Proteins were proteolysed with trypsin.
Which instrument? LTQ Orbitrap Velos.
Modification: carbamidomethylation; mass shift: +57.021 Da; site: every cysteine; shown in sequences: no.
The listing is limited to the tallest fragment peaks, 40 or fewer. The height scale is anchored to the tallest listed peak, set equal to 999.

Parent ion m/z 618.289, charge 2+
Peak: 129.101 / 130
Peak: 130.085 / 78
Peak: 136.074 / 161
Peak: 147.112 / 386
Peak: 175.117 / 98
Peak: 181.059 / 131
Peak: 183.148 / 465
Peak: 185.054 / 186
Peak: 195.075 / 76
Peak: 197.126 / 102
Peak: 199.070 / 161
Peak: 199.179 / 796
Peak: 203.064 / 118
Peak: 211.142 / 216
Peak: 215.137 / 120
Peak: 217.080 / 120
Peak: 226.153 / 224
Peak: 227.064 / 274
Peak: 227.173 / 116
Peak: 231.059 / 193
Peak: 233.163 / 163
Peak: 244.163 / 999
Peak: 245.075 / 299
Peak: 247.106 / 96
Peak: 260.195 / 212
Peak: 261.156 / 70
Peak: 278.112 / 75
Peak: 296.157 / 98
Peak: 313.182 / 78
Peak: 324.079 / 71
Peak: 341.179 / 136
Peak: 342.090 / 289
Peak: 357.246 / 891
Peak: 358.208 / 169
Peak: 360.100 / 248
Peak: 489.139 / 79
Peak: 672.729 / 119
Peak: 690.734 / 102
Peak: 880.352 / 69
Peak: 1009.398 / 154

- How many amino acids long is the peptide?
  A total of 10 residues.

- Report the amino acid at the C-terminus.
  Lysine, symbol K.

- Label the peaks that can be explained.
  147.112 is y1 +K; 244.163 is y2 +P; 358.208 is y3 +N; 880.352 is y7; 1009.398 is y8 +E; 227.173 is b2 +II; 129.101 is y1-H2O; 130.085 is y1-NH3; 226.153 is y2-H2O; 341.179 is y3-NH3; 199.179 is a2; 342.090 is EDD-H2O internal; 360.100 is EDD internal; 489.139 is EDDE internal; 136.074 is imm(Y)

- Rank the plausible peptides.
  IIEDDEYNPK
Confidence: 99%

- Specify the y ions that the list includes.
  y1, y2, y3, y7 and y8.